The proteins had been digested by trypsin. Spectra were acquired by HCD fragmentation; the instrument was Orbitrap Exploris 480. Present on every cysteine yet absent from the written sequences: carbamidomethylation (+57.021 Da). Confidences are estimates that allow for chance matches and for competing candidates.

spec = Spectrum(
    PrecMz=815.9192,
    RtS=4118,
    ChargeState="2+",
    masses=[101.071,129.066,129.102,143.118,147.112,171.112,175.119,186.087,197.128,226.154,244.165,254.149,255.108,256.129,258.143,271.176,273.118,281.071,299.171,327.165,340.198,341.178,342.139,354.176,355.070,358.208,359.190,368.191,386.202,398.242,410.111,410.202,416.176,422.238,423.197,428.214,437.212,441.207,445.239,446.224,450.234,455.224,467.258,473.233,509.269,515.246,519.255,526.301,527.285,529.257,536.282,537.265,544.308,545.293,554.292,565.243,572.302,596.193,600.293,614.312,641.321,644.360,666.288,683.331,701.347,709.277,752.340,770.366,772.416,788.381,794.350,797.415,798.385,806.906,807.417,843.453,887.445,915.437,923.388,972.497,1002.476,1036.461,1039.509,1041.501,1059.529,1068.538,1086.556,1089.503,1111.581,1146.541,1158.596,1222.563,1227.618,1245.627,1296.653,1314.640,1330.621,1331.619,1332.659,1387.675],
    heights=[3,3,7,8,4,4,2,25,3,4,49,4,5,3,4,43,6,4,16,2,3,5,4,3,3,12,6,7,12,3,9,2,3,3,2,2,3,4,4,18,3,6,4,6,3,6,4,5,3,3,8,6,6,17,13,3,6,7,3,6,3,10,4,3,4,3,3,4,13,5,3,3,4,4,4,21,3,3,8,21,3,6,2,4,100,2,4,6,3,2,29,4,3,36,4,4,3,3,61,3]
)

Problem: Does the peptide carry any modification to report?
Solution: No reportable modification.

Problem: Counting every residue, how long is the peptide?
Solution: Its length is 17 residues.

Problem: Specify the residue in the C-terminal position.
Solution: It is lysine (K).

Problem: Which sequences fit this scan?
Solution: GAGLSSVSEAQVVSDPK
Certainty: very strong, 99%
Other contenders: none

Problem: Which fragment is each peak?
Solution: 147.112 = y1 | 244.165 = y2 | 359.190 = y3 | 446.224 = y4 | 545.293 = y5 | 644.360 = y6 | 772.416 = y7 | 843.453 = y8 | 972.497 = y9 | 1059.529 = y10 | 1158.596 = y11 | 1245.627 = y12 | 1332.659 = y13 | 129.066 = b2 | 186.087 = b3 | 299.171 = b4 | 386.202 = b5 | 473.233 = b6 | 572.302 = b7 | 788.381 = b9 | 1387.675 = b15 | 129.102 = y1-H2O | 226.154 = y2-H2O | 341.178 = y3-H2O | 428.214 = y4-H2O | 527.285 = y5-H2O | 1227.618 = y12-H2O | 614.312 = y12-H2O²⁺ | 1314.640 = y13-H2O | 368.191 = b5-H2O | 455.224 = b6-H2O | 554.292 = b7-H2O | 641.321 = b8-H2O | 770.366 = b9-H2O | 1068.538 = b12-H2O | 101.071 = a2 | 271.176 = a4 | 358.208 = a5 | 445.239 = a6 | 544.308 = a7 | 806.906 = p-H2O²⁺ | 143.118 = internal-GL-CO | 171.112 = internal-GL | 258.143 = internal-GLS | 398.242 = internal-AQVV | 416.176 = internal-SEAQ

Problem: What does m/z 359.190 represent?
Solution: That's y3 at m/z 359.190, in other words the last 3 residues (DPK), charge 1+.

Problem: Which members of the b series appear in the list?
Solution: b2, b3, b4, b5, b6, b7, b9 and b15.

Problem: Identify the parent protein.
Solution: Glycine--tRNA ligase beta subunit (glyS, Q1MKQ6, Rhizobium johnstonii), residues 88 to 104; the same sequence is also encoded elsewhere (other genes: 1).